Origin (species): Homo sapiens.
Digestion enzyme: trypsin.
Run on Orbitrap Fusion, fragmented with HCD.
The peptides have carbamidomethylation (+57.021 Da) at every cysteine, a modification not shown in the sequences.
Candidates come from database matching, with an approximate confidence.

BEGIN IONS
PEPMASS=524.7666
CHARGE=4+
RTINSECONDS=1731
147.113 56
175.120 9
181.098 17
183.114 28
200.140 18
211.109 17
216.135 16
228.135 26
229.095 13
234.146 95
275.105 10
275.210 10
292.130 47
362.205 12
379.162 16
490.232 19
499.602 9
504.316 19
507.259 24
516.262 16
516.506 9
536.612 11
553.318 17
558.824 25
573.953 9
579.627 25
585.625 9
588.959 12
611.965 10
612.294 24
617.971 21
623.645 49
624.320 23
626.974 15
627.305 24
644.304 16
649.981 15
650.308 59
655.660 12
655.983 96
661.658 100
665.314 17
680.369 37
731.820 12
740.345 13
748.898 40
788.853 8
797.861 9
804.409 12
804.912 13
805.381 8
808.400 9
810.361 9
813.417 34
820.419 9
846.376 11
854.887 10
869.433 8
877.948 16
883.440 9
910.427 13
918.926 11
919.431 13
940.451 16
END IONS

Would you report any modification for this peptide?
The answer is no.

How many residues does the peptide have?
The peptide has 18 residues.

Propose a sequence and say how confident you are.
LNNEEHNELREVDGTAKK
Conf.: high, 99%

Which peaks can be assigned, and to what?
147.113  y1
275.210  y2
504.316  y5
558.824  y10^2
680.369  y12^2
748.898  y13^2
499.602  y13^3
813.417  y14^2
877.948  y15^2
585.625  y15^3
623.645  y16^3
661.658  y17^3
228.135  b2
804.409  y14-H2O^2
804.912  y14-NH3^2
869.433  y15-NH3^2
211.109  b2-NH3
200.140  a2